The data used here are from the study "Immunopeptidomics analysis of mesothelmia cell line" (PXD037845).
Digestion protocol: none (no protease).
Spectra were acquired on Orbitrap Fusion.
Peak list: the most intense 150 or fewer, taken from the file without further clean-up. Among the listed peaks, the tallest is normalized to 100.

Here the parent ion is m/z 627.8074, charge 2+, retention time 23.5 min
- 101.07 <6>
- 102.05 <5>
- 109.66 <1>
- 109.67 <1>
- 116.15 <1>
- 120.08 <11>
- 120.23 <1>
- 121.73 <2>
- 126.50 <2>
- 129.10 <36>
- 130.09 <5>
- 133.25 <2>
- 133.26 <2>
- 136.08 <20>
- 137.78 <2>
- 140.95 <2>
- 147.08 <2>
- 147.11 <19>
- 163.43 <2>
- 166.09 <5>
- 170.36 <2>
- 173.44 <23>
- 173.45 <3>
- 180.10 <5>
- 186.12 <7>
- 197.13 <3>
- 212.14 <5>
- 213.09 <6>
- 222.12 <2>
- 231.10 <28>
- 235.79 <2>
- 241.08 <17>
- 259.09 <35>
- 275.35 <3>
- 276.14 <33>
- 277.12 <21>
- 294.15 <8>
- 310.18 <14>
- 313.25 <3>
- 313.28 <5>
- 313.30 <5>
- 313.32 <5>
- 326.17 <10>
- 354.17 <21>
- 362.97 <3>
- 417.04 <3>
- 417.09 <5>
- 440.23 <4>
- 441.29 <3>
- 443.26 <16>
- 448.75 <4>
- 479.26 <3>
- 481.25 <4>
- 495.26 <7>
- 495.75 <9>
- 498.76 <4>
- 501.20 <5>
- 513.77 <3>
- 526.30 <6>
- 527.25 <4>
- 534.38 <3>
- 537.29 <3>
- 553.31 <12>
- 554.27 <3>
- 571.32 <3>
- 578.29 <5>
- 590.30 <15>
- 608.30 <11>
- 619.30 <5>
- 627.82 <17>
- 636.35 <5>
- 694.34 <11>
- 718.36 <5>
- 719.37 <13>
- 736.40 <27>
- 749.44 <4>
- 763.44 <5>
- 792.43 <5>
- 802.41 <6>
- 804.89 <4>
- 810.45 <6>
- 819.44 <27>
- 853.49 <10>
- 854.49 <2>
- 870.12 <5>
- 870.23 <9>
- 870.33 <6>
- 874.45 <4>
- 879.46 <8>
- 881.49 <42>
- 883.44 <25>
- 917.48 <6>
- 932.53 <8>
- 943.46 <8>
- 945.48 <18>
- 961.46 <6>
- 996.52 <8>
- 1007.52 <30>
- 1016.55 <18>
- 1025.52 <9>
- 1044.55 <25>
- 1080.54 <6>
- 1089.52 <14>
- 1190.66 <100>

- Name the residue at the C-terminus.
  F = phenylalanine.

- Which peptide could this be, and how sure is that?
  EEIM(ox)KEGKQF 0.99

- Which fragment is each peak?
  101.07	imm Q
102.05	a(1)
120.08	imm F
166.09	y(1)
231.10	a(2)
241.08	b(2)-H2O
259.09	b(2)
276.14	y(2)-H2O
277.12	y(2)-NH3
294.15	y(2)
354.17	b(3)-H2O
443.26	KEGK internal
479.26	y(4)
498.76	y(8) 2+
501.20	b(4)-H2O
554.27	y(9)-H2O 2+
590.30	y(5)-H2O
608.30	y(5)
719.37	y(6)-NH3
736.40	y(6)
819.44	y(7)-CH4SO
883.44	y(7)
943.46	b(8)-H2O
961.46	b(8)
996.52	y(8)
1089.52	b(9)

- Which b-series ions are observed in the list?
  b2, b8 and b9.

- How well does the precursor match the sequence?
  Error +3.2 ppm vs. calculated m/z 627.8054.

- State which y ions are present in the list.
  y1, y2, y4, y5, y6, y7 and y8.